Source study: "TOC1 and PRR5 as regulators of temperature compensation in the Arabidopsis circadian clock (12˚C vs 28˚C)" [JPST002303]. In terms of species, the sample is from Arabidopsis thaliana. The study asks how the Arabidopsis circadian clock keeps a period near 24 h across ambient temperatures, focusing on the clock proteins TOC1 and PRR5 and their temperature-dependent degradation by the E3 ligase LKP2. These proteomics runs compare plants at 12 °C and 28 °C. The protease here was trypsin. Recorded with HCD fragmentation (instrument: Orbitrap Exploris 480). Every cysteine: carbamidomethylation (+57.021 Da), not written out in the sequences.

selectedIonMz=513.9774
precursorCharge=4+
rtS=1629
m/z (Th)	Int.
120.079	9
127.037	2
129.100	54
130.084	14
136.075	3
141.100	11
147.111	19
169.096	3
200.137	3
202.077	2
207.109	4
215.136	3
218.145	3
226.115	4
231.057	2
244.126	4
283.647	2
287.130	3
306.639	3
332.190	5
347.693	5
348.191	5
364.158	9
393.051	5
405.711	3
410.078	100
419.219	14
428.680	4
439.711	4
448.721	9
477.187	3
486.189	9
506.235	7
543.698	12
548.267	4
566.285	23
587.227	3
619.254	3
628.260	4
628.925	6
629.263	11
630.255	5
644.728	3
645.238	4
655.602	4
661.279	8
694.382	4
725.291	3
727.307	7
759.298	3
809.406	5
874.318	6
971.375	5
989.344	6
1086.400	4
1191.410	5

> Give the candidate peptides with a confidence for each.
APWRGDDEDDSDKFSNAK
Estimated probability: 99%

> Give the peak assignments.
129.100 y1-H2O | 566.285 y5 | 147.111 y1 | 419.219 y4 | 130.084 y1-NH3 | 141.100 a2 | 629.263 y16+++ iso1 | 448.721 y8++ | 120.079 immonium F | 661.279 y17+++ | 727.307 int(PWRGDD) | 506.235 y9++ | 628.925 y16+++ | 347.693 y6++ | 809.406 y7 | 332.190 y3 | 694.382 y6 | 218.145 y2 | 169.096 b2 | 200.137 y2-H2O | 283.647 y5++

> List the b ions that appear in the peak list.
b2.

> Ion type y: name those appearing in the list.
y1, y2, y3, y4, y5, y6, y7, y8, y9, y16 and y17.

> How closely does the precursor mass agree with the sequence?
That is an error of -0.8 ppm, since the calculated m/z is 513.9778.

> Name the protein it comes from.
(thale cress) hypothetical protein (AT9943_LOCUS2847, A0A7G2DZ50), residues 11 to 28 (other genes whose proteins hold it: 1).